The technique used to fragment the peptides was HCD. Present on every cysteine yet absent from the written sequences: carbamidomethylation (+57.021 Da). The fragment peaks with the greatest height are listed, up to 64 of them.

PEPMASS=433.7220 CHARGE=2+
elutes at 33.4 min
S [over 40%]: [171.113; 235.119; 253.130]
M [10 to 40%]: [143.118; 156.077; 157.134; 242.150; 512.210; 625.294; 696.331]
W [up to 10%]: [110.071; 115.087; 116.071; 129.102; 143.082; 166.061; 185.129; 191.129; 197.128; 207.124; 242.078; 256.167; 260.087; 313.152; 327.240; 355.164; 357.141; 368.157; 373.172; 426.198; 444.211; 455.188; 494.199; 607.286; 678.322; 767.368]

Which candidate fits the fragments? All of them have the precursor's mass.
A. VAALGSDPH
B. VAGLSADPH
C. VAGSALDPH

A, that is, VAALGSDPH. Number of matched b and y ions: 11 for A, 6 for B and 6 for C.

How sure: very high, 99%
What each peak is: imm(H) = 110.071; int AA-CO = 115.087; int AA = 143.082; a2 = 143.118; y1 = 156.077; int AL-CO = 157.134; b2 = 171.113; int AL = 185.129; y2-H2O = 235.119; int GSD-H2O = 242.078; b3 = 242.150; y2 = 253.130; int AAL = 256.167; int GSD = 260.087; y6²⁺ = 313.152; int GSDP = 357.141; y3 = 368.157; int LGSD = 373.172; y4 = 455.188; y5-H2O = 494.199; y5 = 512.210; y6-H2O = 607.286; y6 = 625.294; y7-H2O = 678.322; y7 = 696.331; y8 = 767.368